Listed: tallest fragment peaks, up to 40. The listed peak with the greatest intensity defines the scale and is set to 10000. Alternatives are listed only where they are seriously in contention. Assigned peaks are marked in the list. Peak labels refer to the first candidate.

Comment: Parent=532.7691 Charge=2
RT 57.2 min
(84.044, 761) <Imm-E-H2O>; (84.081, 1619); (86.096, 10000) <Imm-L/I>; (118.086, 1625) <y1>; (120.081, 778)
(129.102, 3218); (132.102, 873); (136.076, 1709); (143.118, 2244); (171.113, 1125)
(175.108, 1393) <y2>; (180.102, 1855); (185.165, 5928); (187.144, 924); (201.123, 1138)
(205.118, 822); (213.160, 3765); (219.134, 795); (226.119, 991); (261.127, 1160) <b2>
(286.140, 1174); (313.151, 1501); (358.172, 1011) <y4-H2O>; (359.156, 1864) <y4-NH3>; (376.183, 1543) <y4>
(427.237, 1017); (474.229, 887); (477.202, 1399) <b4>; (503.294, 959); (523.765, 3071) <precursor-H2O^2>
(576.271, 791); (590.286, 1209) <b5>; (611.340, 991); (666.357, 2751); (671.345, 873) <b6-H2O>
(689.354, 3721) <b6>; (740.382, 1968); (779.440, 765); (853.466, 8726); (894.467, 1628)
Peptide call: LM(+15.99)SELVSNGV (0.50); alternatively IM(+15.99)SELVSNGV (0.50)
Neutral mass: 1063.524 Da
Probably co-isolated: GLDIYQTRV [z=2] - b2 171.113, b3 286.140, y4 503.294, y5 666.357, y6 779.440, y7 894.467

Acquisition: The origin of the sample is Homo sapiens. Experimental condition: run type: fraction series; strain: SK-N-MC expressing HLA-A*02:01; material: cells; health: Ewing sarcoma; treatment: interferon gamma; dose: 100 IU/mL; time: 24 h; extract: HLA class I peptides (bb7.2 immunoprecipitation); fraction: 9. The samples were not digested with a protease. MS instrument: Orbitrap Fusion | fragmentation: HCD.